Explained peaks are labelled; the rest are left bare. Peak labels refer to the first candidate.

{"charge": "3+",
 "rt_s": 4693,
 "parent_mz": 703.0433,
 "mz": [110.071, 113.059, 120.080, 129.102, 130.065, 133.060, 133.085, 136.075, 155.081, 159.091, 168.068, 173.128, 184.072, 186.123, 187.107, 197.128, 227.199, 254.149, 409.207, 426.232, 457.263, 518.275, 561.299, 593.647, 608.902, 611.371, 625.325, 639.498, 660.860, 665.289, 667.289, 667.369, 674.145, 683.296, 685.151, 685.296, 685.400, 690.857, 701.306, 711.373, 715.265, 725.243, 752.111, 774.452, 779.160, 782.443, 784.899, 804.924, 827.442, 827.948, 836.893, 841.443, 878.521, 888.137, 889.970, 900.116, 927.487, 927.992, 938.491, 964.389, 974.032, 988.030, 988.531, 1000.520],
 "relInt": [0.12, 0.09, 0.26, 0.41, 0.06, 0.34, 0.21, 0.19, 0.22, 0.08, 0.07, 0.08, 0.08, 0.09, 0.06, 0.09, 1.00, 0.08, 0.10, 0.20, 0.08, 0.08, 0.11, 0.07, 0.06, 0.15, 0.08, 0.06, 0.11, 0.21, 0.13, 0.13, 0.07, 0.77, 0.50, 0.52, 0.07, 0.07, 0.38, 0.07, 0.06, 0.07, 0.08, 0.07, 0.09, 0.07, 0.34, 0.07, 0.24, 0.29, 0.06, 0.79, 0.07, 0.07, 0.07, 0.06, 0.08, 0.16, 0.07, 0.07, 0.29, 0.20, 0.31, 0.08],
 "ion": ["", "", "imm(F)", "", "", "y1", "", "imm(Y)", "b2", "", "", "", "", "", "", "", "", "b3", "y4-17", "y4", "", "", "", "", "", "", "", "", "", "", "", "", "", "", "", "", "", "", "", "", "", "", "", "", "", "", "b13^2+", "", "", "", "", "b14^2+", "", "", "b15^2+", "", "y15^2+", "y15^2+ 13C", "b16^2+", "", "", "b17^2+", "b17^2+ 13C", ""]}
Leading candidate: PGVPAYRFVRFDYIPPVN
Probability: 90%
Mods: none; Formula: C102H147N25O24; Cleavages seen: 7 of 17; Protein match: Thrombospondin-2 (THBS2, P35442); Location: 50-67; Neutral mass: 2106.108 Da; Order not fixed by the main ion series: P1-G2, P4-Y13

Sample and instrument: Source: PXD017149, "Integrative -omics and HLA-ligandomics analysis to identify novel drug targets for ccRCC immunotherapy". Species of origin: Homo sapiens. Sample details: material: tumor tissue; clinical group: clear cell renal cell carcinoma; extract: HLA class II peptides (Tü39 and L243 immunoprecipitation). These are peptides measured without any protease digest. Instrument = LTQ Orbitrap; fragmentation = HCD.